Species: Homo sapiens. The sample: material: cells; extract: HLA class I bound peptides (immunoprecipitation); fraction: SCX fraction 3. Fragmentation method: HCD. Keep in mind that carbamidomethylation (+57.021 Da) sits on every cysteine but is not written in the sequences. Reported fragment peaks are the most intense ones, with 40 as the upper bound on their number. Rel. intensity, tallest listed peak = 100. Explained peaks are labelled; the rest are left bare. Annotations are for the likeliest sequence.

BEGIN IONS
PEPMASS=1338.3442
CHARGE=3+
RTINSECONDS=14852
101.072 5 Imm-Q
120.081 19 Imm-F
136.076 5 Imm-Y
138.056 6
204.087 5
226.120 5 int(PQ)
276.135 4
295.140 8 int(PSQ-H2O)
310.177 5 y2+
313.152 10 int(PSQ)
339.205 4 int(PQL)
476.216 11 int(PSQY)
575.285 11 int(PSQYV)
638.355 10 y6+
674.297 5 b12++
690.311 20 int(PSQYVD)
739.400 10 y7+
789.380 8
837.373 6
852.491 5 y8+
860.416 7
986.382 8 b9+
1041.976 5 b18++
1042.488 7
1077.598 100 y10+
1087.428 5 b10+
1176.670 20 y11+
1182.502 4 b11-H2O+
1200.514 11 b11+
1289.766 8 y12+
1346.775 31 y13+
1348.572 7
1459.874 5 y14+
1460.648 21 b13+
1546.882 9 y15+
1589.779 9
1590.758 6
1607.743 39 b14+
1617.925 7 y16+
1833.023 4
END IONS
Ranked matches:
- DCVAHGCSVTLFLFPSQYVDVASLGLVPQLTGGTLYK, 99%
Formula: C182H282N44O54S2; Theoretical neutral mass: 4012.0114 Da; Precursor error: -0.2 ppm; Backbone bonds with an ion: 18 of 36; From protein: Protein transport protein Sec24D (SEC24D, O94855); Neutral mass: 4012.011 Da